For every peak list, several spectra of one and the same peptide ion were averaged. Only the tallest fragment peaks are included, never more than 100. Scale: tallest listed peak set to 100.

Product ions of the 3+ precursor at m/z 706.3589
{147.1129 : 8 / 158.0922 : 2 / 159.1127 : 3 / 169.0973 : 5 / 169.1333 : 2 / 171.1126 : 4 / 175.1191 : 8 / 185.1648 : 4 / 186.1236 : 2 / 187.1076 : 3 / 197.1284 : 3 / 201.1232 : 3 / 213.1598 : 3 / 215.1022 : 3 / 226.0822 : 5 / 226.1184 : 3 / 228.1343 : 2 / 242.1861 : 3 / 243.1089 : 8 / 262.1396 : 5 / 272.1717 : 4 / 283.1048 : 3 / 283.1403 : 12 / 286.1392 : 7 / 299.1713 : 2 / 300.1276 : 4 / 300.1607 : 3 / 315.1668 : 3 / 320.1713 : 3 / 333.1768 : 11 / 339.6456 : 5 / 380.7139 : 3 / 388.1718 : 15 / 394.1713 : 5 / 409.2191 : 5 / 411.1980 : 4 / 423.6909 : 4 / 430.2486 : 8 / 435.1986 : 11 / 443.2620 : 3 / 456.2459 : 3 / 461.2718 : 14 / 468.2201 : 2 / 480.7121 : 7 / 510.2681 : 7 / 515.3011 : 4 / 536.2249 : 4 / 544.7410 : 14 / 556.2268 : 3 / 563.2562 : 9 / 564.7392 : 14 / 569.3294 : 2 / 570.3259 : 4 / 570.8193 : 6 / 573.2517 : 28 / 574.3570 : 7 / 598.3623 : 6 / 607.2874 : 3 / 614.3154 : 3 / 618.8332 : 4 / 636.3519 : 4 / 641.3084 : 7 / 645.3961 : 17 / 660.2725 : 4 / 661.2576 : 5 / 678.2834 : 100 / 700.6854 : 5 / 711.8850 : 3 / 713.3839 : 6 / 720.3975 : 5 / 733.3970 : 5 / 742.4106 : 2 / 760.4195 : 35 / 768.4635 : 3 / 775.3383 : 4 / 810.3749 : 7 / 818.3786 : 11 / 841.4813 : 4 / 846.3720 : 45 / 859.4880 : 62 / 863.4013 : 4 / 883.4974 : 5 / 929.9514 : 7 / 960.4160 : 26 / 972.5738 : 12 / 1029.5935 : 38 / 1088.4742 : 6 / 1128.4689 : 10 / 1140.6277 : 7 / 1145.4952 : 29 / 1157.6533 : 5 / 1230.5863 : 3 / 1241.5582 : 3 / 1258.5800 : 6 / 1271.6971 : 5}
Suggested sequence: RYDQDPANQGIVDALKADK
Estimated probability: 99%
Chemical formula: C90H145N27O32 | Explained intensity: 85% | Backbone bonds with an ion: 17 of 18
Marked peaks: 147.1129 = y1, 262.1396 = y2, 333.1768 = y3, 461.2718 = y4, 574.3570 = y5, 645.3961 = y6, 760.4195 = y7, 380.7139 = y7++, 859.4880 = y8, 430.2486 = y8++, 972.5738 = y9, 1029.5935 = y10, 515.3011 = y10++, 1157.6533 = y11, 1271.6971 = y12, 636.3519 = y12++, 720.3975 = y14++, 320.1713 = b2, 435.1986 = b3, 563.2562 = b4, 678.2834 = b5, 339.6456 = b5++, 775.3383 = b6, 388.1718 = b6++, 846.3720 = b7, 423.6909 = b7++, 960.4160 = b8, 480.7121 = b8++, 1088.4742 = b9, 544.7410 = b9++, 1145.4952 = b10, 573.2517 = b10++, 1258.5800 = b11, 315.1668 = y3-H2O, 443.2620 = y4-H2O, 742.4106 = y7-H2O, 841.4813 = y8-H2O, 1140.6277 = y11-NH3, 570.3259 = y11-H2O++, 570.8193 = y11-NH3++, 711.8850 = y14-NH3++, 660.2725 = b5-H2O, 661.2576 = b5-NH3, 536.2249 = b9-NH3++, 1128.4689 = b10-NH3, 564.7392 = b10-NH3++, 1241.5582 = b11-NH3, 818.3786 = a7, 1230.5863 = a11, 700.6854 = parent-NH3+++, 169.0973 = int(PA), 171.1126 = int(GI), 185.1648 = int(IV-CO), 187.1076 = int(VD-CO), 213.1598 = int(IV), 215.1022 = int(VD), 242.1861 = int(LK), 243.1089 = int(NQ), 283.1403 = int(PAN), 286.1392 = int(VDA), 299.1713 = int(QGI), 300.1276 = int(NQG), 300.1607 = int(DAL), 411.1980 = int(PANQ), 468.2201 = int(PANQG)

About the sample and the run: Organism: Escherichia coli. Frag. method: HCD.